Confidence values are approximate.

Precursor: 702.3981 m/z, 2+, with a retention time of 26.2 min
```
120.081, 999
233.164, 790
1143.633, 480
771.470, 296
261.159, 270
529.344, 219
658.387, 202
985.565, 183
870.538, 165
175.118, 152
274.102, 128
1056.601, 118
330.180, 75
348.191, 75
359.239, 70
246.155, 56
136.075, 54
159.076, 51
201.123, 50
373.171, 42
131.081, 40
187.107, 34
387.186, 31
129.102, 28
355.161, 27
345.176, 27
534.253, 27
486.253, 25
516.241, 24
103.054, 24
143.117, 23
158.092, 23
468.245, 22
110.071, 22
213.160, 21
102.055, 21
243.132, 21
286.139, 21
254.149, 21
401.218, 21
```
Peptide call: FLSADVLEAVLAR
ID confidence: fairly confident
Close rivals: none found
Modifications: none
Chemical formula: C64H106N16O19
Intensity explained: 94%
Backbone bonds with an ion: 10 of 12
Ions assigned:
102.055: immonium E
120.081: immonium F
131.081: int(SA-CO)
158.092: y1-NH3
159.076: int(SA)
175.118: y1
201.123: int(LS)
213.160: int(VL)
233.164: a2
243.132: int(LE)
246.155: y2
261.159: b2
274.102: int(SAD)
286.139: int(ADV)
330.180: b3-H2O
348.191: b3
359.239: y3
373.171: int(SADV)
387.186: int(LSAD)
401.218: b4-H2O
516.241: b5-H2O
529.344: y5
534.253: b5
658.387: y6
771.470: y7
870.538: y8
985.565: y9
1056.601: y10
1143.633: y11

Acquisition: Cleaved with trypsin. Acquisition details: instrument Q Exactive HF, fragmentation HCD.